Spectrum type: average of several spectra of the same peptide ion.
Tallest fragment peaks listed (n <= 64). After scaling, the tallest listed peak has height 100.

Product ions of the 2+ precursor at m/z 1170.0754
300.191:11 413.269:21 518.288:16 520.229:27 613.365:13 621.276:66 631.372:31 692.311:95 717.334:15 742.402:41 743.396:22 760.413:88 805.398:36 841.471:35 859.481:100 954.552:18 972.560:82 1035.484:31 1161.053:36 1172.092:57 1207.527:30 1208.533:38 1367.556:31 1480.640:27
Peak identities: y4 at 520.23, y5 +T at 621.28, y6 +A at 692.31, y7 +L at 805.40, y9 +TE at 1035.48, y11 +N[Deamidated]G at 1207.53, y12 +C[Carbamidomethyl] at 1367.56, y13 +L at 1480.64, b3 +IVS at 300.19, b4 +I at 413.27, b6 +FA at 631.37, b7 +E at 760.41, b8 +V at 859.48, b9 +L at 972.56, b6-18 at 613.37, b7-18 at 742.40, b8-18 at 841.47, b9-18 at 954.55, parent-18^2 at 1161.05, b7-18 isotope at 743.40, y11 isotope at 1208.53
Rank 1: IVSIFAEVLC[Carbamidomethyl]N[Deamidated]GTELATDETR, 0.99
Molecular formula: C100H163N25O37S | Calculated monoisotopic mass: 2338.1362 Da | Explained intensity: 91% | Bonds covered: 12 of 20 | Order not fixed by the main ion series: I1-S3, F5-A6, N11-G12, T13-E14, D18-R21

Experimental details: The sample originates from Zea mays. Fragment ions were generated by CID.